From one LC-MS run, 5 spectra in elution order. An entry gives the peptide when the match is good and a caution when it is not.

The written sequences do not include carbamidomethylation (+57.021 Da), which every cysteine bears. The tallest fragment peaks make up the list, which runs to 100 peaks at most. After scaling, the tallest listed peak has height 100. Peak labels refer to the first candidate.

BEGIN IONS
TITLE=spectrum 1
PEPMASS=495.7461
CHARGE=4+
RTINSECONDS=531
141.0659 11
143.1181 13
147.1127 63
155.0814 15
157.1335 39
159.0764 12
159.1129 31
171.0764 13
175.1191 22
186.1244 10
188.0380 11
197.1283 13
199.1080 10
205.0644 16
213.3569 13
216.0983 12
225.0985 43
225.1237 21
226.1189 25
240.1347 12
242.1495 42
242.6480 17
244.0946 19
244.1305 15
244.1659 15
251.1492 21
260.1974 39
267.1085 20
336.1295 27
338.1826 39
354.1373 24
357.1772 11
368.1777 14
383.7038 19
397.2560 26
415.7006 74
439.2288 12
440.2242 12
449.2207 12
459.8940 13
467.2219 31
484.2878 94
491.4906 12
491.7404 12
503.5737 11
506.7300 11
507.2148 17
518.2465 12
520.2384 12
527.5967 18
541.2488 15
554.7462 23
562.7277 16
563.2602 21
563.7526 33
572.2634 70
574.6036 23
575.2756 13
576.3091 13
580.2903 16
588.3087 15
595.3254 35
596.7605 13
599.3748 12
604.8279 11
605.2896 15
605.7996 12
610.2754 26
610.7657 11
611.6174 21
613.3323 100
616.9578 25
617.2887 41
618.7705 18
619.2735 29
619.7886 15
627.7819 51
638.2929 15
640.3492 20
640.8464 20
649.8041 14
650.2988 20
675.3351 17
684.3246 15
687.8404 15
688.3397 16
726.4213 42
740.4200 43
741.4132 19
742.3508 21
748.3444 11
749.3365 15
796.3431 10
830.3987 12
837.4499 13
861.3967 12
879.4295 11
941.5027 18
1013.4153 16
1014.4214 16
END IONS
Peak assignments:
- y1, 147.11
- b2-17, 225.12
- b2, 242.15
- y4^2+, 242.65
- y2, 260.20
- internal-SHL, 338.18
- b3, 357.18
- y3, 397.26
- b7^2+, 440.22
- internal-LESH, 467.22
- y4, 484.29
- prec-17^4+, 491.49
- prec-17^4+ isotope, 491.74
- b8^2+, 520.24
- b9-18^2+, 554.75
- b9^2+, 563.75
- b5-18, 595.33
- b5, 613.33
- b10-18^2+, 618.77
- b10-17^2+, 619.27
- b10^2+, 627.78
- b11^2+, 684.32
- y6, 726.42
- y12^2+, 748.34
- y7-17, 837.45
- y14-17^2+, 861.40
- b7, 879.43
- y8, 941.50
Putative peptide: LQDKQEHCSQLESHLK, 99%
Mass error: +1.1 ppm; Cleavages seen: 13 of 15; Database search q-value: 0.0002; Precursor neutral mass: 1978.955 Da

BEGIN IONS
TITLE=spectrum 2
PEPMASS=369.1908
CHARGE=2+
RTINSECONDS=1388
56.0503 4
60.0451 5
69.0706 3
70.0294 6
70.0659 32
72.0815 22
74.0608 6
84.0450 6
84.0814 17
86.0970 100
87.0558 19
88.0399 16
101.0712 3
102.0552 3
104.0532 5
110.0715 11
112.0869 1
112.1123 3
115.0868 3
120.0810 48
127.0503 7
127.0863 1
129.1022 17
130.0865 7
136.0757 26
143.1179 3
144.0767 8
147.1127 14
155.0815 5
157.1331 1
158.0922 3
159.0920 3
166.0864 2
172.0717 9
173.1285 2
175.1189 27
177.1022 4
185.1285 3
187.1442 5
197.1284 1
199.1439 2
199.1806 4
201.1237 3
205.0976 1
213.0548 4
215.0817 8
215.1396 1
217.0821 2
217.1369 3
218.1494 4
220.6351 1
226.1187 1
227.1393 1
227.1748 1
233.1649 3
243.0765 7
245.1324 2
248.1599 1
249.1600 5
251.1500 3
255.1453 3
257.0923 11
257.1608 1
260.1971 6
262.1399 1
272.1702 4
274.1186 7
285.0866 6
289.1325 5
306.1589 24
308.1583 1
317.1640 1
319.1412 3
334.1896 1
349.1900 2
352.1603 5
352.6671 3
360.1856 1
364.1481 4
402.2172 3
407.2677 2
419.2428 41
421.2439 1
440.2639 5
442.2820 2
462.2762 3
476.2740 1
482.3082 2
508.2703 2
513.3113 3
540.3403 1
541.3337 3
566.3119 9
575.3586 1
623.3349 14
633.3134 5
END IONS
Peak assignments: no ion series assigned
Putative peptide: no confident match
Precursor neutral mass: 736.367 Da

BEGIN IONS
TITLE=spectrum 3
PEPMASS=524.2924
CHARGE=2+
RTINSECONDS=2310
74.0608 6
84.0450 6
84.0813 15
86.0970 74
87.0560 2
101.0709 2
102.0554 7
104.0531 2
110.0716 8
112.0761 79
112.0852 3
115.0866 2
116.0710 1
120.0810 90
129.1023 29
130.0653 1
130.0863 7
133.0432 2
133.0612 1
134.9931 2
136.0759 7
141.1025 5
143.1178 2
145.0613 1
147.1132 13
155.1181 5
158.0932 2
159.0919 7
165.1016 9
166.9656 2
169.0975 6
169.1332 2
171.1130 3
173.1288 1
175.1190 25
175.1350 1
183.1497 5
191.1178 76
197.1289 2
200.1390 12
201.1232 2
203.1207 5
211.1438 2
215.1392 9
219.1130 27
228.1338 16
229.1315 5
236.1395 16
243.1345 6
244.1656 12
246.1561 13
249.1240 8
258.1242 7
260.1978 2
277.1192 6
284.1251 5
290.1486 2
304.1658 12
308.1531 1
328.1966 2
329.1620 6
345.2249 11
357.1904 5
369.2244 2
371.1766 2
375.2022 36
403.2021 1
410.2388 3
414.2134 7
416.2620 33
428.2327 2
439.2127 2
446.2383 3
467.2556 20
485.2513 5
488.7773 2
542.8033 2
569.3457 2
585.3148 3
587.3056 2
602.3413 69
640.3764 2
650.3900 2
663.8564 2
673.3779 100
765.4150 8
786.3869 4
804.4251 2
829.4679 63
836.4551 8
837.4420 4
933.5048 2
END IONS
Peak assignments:
- Imm-L/I, 86.10
- Imm-F, 120.08
- internal-GL-28, 143.12
- y1-17, 158.09
- Imm-W, 159.09
- internal-GL, 171.11
- y1, 175.12
- a2, 191.12
- b2, 219.11
- internal-WA, 258.12
- b5-17^2+, 308.15
- y3-17, 328.20
- internal-WAA, 329.16
- y3, 345.22
- y4, 416.26
- b8-18^2+, 428.23
- y8^2+, 488.78
- y6, 673.38
Putative peptide: AFRWAAGLR, 80%; else AFRAWAGLR, 10%
The peaks leave doubt about the order of one residue pair.
Precursor neutral mass: 1046.570 Da

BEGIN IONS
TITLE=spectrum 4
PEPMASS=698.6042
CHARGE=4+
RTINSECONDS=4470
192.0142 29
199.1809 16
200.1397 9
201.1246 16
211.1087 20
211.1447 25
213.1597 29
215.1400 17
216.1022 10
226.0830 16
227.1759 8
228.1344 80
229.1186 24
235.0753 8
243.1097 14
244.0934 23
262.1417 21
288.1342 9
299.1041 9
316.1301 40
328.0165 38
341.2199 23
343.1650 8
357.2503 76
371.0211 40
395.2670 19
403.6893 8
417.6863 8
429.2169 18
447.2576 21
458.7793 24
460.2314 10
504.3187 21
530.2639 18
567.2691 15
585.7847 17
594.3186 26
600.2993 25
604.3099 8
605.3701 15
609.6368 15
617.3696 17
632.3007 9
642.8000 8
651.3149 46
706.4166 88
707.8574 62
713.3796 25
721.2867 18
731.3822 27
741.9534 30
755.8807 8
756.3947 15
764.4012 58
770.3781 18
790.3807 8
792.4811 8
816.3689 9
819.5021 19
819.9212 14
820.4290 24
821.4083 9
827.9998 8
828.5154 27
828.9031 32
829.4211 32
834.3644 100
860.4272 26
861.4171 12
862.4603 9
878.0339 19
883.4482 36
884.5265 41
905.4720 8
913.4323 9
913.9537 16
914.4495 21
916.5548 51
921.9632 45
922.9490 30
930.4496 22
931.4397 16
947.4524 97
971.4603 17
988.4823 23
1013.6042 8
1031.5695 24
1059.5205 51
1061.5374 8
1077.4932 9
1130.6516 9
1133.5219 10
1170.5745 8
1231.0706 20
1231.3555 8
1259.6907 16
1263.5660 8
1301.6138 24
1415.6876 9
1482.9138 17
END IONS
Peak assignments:
- b2, 213.16
- y3, 357.25
- y8^2+, 458.78
- y4, 504.32
- b5, 604.31
- y5, 605.37
- y6, 706.42
- b7, 790.38
- y7, 819.50
- y8, 916.55
- y9, 1031.57
- b10, 1077.49
- y10, 1130.65
- y11, 1259.69
Putative peptide: IVYNNADGTEINEVEVDPITTFPLK, 99%
Mass error: -3.1 ppm; Cleavages seen: 13 of 24; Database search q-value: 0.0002; Precursor neutral mass: 2790.388 Da
Likely co-fragmented peptide: LNLVATPLFLKPGIPYPIK (3+, m/z 698.76): b2 228.13, b3 341.22, y5 617.37, y8 884.53, y13 1482.91

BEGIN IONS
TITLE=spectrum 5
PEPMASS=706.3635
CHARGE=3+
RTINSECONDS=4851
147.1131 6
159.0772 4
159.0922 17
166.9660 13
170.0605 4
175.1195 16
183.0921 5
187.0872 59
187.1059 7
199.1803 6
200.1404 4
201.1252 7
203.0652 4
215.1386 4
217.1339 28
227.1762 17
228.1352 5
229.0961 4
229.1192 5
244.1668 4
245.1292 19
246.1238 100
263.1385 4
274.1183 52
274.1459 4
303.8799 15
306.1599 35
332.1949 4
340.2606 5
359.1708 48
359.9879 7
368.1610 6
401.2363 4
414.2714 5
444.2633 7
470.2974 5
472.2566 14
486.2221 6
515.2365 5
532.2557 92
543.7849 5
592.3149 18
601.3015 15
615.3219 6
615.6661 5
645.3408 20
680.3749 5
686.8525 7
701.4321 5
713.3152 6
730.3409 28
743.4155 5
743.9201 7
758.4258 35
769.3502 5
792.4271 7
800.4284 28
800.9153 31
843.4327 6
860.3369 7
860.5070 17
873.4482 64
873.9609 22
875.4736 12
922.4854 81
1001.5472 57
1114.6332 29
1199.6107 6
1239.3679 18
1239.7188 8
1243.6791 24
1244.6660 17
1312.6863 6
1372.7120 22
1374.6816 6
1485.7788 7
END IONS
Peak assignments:
- Imm-W, 159.09
- y1, 175.12
- internal-LL-28, 199.18
- internal-NL-28, 200.14
- internal-DL-28, 201.13
- internal-PF-28, 217.13
- internal-LL, 227.18
- internal-NL, 228.14
- internal-DL, 229.12
- internal-PF, 245.13
- a2, 246.12
- b2, 274.12
- y2, 306.16
- internal-PFN, 359.17
- internal-IKDL, 470.30
- internal-PFNL, 472.26
- internal-NLEE, 486.22
- y4, 532.26
- internal-PFNLE, 601.30
- y5, 645.34
- internal-PFNLEE, 730.34
- y6, 758.43
- y13^2+, 800.43
- y7, 873.45
- y14^2+, 873.96
- y15^2+, 922.49
- y8, 1001.55
- y9, 1114.63
- y10, 1243.68
- y11, 1372.71
Putative peptide: SWPFNLEEIKDLLPEMR, 99%
Mass error: +1.1 ppm; Cleavages seen: 13 of 16; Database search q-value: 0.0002; Precursor neutral mass: 2116.069 Da

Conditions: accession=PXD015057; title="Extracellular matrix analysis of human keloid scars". The sample was prepared from Homo sapiens. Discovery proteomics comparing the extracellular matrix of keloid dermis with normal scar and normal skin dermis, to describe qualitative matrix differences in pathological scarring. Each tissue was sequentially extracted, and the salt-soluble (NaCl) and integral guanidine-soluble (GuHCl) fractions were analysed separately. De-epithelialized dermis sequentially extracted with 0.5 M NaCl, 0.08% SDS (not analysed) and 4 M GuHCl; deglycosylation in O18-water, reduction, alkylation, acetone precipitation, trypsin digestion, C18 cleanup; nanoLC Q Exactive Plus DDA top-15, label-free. Recorded for this sample: material: dermis (de-epithelialized skin); extract: 0.5 M sodium chloride (loosely bound ECM fraction). Digest: trypsin.